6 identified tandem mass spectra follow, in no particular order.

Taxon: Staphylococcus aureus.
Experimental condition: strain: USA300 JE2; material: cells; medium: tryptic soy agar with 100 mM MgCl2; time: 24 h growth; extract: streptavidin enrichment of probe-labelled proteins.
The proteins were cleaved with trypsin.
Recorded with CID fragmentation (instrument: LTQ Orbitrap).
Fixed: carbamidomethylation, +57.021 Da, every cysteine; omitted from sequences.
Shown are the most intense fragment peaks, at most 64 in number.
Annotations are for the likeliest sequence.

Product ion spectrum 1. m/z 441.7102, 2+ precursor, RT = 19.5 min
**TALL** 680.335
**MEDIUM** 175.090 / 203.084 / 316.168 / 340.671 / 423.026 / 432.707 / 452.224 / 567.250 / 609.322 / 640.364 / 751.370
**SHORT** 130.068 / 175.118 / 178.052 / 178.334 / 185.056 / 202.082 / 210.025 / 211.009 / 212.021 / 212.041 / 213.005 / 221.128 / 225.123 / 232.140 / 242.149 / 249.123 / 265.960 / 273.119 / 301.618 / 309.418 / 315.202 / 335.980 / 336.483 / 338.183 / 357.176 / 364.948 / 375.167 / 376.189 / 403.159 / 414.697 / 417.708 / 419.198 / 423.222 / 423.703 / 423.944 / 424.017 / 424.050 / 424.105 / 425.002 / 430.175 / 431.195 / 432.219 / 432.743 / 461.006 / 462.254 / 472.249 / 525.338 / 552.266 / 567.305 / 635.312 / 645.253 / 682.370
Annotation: {"y5": 680.335, "y4": 567.250, "y6": 751.370, "b2": 203.084, "precursor-H2O^2": 432.707, "a2": 175.090, "b3": 316.168, "y5^2": 340.671, "y3": 452.224, "b4": 431.195, "y1": 175.118, "y2": 338.183, "y6^2": 376.189}
Proposed sequence: MALDNYR (prob. 99%)
Mass error: -0.8 ppm
Bond coverage: 6 of 6

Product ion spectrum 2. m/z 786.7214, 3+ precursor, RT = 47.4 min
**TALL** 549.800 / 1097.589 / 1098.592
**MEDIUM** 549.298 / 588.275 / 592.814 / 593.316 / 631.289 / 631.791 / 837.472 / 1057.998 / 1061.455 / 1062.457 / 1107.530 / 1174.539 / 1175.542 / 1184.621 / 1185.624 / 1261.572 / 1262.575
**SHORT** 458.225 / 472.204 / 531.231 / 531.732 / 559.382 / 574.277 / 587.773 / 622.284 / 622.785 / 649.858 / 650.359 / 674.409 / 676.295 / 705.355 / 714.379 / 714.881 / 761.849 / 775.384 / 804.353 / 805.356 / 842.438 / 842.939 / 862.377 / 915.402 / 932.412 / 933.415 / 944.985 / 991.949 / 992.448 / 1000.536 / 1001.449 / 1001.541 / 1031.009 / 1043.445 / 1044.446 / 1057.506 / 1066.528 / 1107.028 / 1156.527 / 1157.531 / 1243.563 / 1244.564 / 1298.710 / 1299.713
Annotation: {"y9": 1097.589, "y9^2": 549.298, "b11": 1061.455, "y10": 1184.621, "y10^2": 592.814, "b13": 1261.572, "b12": 1174.539, "y7": 837.472, "b8": 804.353, "y6": 674.409, "b10": 932.412, "y8": 1000.536, "b7": 676.295, "b13-H2O": 1243.563, "b5": 472.204, "b12-H2O": 1156.527, "b11-H2O": 1043.445, "y5": 559.382}
Proposed sequence: LDAGDGFQGAEISPYYDSLLVK (prob. 99%)
Mass error: -0.1 ppm
Bond coverage: 11 of 21
From protein: Pyruvate carboxylase (pycA, A0A0H3JRU9)
Position in protein: 376-397

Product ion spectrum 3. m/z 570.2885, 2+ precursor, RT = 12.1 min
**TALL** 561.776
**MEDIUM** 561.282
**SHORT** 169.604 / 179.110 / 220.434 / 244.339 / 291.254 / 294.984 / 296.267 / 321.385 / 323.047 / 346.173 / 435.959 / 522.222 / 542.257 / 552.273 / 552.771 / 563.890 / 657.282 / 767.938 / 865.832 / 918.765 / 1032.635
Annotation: {"precursor-NH3^2": 561.776, "precursor-H2O^2": 561.282, "y4": 542.257, "y5": 657.282}
Proposed sequence: QQILDEHEK (prob. 85%)
Mass error: +0.5 ppm
Bond coverage: 2 of 8

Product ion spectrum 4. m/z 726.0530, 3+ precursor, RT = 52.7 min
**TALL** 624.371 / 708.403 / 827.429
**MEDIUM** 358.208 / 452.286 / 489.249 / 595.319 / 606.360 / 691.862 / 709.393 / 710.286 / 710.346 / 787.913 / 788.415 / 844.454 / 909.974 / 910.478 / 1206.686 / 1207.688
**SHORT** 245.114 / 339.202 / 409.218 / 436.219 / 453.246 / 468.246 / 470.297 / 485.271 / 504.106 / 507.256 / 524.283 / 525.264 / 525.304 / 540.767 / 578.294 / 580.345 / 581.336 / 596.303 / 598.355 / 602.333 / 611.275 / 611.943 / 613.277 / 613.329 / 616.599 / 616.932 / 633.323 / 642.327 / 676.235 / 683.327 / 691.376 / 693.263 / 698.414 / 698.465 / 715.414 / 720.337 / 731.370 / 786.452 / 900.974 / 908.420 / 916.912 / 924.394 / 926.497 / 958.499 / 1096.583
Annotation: {"y4": 489.249, "y3": 358.208, "y5": 602.333, "y6": 715.414, "y18^2": 958.499, "y7": 786.452}
Proposed sequence: FITQSPFNVGIDAAILMNPK (prob. 90%)
Mass error: -1.2 ppm
Bond coverage: 6 of 19
From protein: Glycine--tRNA ligase (glyQS, P67034)
Position in protein: 53-72

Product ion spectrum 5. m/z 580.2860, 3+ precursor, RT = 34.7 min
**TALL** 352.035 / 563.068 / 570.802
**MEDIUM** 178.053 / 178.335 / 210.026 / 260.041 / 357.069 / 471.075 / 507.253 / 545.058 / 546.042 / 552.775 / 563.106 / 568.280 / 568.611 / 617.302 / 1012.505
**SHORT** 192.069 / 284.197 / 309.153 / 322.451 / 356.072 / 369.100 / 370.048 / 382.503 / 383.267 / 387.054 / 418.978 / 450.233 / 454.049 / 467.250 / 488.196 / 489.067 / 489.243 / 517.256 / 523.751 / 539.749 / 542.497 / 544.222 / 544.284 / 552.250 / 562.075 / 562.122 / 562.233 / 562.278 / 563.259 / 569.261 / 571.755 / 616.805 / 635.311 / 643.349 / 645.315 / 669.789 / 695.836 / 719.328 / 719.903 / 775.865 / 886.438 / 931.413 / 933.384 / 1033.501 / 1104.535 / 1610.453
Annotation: {"y5": 507.253, "y6-H2O": 617.302, "y6": 635.311, "y14-H2O^2": 775.865, "y13-H2O^2": 719.328, "y12-H2O^2": 669.789, "b9": 1033.501, "b8": 886.438, "y4": 450.233, "y5-H2O": 489.243, "b6": 643.349, "y6-H2O^2": 309.153, "b4": 383.267, "b10": 1104.535, "y10-H2O^2": 539.749, "b3": 284.197}
Proposed sequence: VALVEMQDFAQGTSSR (prob. 90%)
Mass error: +0.3 ppm
Bond coverage: 8 of 15
From protein: Aerobic glycerol-3-phosphate dehydrogenase (glpD, Q99UH2)
Position in protein: 45-60

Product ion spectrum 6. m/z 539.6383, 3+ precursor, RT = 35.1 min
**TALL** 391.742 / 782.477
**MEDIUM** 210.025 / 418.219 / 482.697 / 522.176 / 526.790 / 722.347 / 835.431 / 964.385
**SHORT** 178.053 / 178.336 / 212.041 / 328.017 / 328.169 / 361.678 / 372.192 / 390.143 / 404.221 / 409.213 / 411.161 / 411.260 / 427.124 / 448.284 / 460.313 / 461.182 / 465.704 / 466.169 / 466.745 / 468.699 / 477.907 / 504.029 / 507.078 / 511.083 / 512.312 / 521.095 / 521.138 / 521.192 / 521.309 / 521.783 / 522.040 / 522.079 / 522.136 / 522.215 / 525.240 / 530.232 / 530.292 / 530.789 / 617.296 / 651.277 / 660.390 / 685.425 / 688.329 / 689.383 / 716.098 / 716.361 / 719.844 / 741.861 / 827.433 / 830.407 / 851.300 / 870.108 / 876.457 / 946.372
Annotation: {"y8^2": 391.742, "y8": 782.477, "b7": 835.431, "b7^2": 418.219, "b6": 722.347, "y7": 685.425, "b8^2": 466.745, "b6^2": 361.678, "y10^2": 512.312, "b7-H2O^2": 409.213, "y9^2": 448.284}
Proposed sequence: HLDLDQIPPISVAAK (prob. 90%)
Mass error: -0.2 ppm
Bond coverage: 4 of 14